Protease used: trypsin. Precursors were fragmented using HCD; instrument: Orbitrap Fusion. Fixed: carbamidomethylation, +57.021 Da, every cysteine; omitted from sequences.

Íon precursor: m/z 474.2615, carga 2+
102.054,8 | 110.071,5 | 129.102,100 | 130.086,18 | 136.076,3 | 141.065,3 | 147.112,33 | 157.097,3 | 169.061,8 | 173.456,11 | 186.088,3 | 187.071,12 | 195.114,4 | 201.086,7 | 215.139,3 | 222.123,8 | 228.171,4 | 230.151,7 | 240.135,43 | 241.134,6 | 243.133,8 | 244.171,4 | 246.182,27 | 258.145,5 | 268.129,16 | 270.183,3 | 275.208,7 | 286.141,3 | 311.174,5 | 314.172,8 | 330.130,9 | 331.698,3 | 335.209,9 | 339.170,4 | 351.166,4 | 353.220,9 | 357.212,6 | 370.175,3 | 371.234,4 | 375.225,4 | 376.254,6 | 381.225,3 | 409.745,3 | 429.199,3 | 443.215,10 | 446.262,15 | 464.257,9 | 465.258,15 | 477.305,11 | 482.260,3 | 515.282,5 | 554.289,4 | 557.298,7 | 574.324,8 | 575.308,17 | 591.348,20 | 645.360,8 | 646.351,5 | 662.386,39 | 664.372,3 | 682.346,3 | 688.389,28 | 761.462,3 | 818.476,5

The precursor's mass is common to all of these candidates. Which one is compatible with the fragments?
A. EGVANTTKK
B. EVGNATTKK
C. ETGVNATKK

EGVANTTKK, labeled A. The number of matched b and y ions is 13 for A, 9 for B and 5 for C.

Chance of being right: 0.99
Annotation: 147.11 (y1), 275.21 (y2), 376.25 (y3), 477.31 (y4), 591.35 (y5), 662.39 (y6), 331.70 (y6²⁺), 761.46 (y7), 381.23 (y7²⁺), 818.48 (y8), 409.75 (y8²⁺), 187.07 (b2), 286.14 (b3), 129.10 (y1-H2O), 130.09 (y1-NH3), 230.15 (y4-H2O²⁺), 574.32 (y5-NH3), 645.36 (y6-NH3), 169.06 (b2-H2O), 268.13 (b3-H2O), 339.17 (b4-H2O), 102.05 (a1), 258.15 (a3), 465.26 (prec-H2O²⁺)